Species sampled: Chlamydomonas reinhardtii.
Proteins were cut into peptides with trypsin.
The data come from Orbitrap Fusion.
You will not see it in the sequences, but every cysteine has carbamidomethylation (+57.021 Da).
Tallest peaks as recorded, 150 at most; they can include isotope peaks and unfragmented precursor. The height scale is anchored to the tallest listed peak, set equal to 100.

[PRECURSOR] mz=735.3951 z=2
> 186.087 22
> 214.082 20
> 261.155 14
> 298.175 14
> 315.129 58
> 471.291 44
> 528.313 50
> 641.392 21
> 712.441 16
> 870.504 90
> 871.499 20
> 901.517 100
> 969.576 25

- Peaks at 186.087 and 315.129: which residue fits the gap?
  They sit 129.042 apart, and that matches glutamate (E) (residue mass 129.043).

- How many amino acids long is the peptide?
  15 residues.

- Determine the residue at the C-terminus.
  K, that is, lysine.

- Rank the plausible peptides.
  ANEWVSAALGPLGGK
ID confidence: high

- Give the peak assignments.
  b2 186.087; y3 261.155; b3 315.129; y5 471.291; y6 528.313; y7 641.392; y8 712.441; y10 870.504; y11 969.576

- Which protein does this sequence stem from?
  Alanine--tRNA ligase (CHLRE_02g143200v5, A0A2K3E3Y9), residues 1117 to 1131.

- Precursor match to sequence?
  The calculated value is m/z 735.3910, and the resulting error is +5.6 ppm.

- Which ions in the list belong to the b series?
  b2 and b3.